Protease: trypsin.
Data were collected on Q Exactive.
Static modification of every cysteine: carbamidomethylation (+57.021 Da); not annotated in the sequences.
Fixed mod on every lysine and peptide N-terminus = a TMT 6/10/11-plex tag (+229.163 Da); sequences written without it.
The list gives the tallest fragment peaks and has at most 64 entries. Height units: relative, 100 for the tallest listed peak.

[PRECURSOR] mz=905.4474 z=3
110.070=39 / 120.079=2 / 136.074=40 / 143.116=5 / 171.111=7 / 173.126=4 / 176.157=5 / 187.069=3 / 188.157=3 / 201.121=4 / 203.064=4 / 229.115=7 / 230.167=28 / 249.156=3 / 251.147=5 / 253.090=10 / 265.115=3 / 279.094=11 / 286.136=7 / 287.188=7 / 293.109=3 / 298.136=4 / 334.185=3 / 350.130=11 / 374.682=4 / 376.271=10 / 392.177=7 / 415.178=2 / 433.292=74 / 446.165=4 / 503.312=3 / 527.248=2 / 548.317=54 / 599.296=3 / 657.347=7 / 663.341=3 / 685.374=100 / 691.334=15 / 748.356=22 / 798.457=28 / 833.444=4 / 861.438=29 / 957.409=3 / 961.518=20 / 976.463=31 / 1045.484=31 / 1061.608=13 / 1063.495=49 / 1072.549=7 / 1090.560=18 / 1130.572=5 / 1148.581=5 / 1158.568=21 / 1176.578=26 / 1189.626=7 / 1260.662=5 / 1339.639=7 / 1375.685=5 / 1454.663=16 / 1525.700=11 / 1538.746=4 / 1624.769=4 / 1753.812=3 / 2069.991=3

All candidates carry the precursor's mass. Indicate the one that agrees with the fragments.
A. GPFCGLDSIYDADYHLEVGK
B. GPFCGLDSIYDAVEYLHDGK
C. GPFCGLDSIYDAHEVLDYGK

The answer is GPFCGLDSIYDAVEYLHDGK, option B.

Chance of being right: 99%
Labelled peaks:
| m/z | ion |
|---|---|
| 376.271 | y1 |
| 433.292 | y2 |
| 548.317 | y3 |
| 685.374 | y4 |
| 798.457 | y5 |
| 961.518 | y6 |
| 1090.560 | y7 |
| 1189.626 | y8 |
| 1260.662 | y9 |
| 1375.685 | y10 |
| 1538.746 | y11 |
| 287.188 | b1 |
| 691.334 | b4 |
| 748.356 | b5 |
| 861.438 | b6 |
| 976.463 | b7 |
| 1063.495 | b8 |
| 1176.578 | b9 |
| 1339.639 | b10 |
| 1454.663 | b11 |
| 1525.700 | b12 |
| 1624.769 | b13 |
| 1753.812 | b14 |
| 334.185 | y4-18^2 |
| 1072.549 | y7-18 |
| 1045.484 | b8-18 |
| 1158.568 | b9-18 |
| 503.312 | a3 |
| 663.341 | a4 |
| 833.444 | a6 |
| 1148.581 | a9 |
| 143.116 | GL-28 internal |
| 171.111 | GL internal |
| 173.126 | SI-28 internal |
| 187.069 | DA internal |
| 201.121 | SI internal |
| 203.064 | DS internal |
| 229.115 | LD internal |
| 251.147 | LH internal |
| 253.090 | HD internal |
| 265.115 | EY-28 internal |
| 279.094 | YD internal |
| 286.136 | GLD internal |
| 293.109 | EY internal |
| 350.130 | YDA internal |
| 392.177 | IYD internal |
| 415.178 | DAVE internal |
| 446.165 | CGLD internal |
| 110.070 | imm(H) |
| 120.079 | imm(F) |
| 136.074 | imm(Y) |
| 230.167 | cleaved tag |